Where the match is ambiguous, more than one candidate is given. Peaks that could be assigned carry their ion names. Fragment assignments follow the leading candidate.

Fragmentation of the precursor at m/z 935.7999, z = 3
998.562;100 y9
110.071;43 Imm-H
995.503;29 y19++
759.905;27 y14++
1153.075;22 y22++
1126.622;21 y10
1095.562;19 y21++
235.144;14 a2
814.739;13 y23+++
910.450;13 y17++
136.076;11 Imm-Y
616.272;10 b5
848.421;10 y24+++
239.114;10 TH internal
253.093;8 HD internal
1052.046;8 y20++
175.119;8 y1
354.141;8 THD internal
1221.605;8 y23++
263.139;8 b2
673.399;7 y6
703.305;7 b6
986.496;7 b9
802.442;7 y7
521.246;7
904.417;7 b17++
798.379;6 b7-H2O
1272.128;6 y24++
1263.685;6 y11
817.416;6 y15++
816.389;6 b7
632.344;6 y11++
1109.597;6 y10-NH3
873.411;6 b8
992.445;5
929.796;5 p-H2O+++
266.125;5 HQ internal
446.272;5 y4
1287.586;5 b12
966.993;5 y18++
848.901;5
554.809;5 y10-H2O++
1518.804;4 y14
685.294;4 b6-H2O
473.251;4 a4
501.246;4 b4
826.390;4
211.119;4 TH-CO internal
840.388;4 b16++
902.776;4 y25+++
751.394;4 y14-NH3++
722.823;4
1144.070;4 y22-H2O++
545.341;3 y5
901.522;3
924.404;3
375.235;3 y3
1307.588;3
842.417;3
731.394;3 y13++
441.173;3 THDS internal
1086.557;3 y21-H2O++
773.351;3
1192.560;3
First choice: VYTHDSIGLGEDGPTHQPVEQVASLR [high]
PTMs: none
Elemental formula: C121H189N35O42
Monoisotopic mass: 2804.3729 Da
Precursor mass error: +1.8 ppm
Share of listed intensity explained: 93%
Cleavages seen: 21 of 25
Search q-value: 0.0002
Measured neutral mass: 2804.378 Da

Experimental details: The proteins had been digested by trypsin. How were the ions fragmented? By HCD.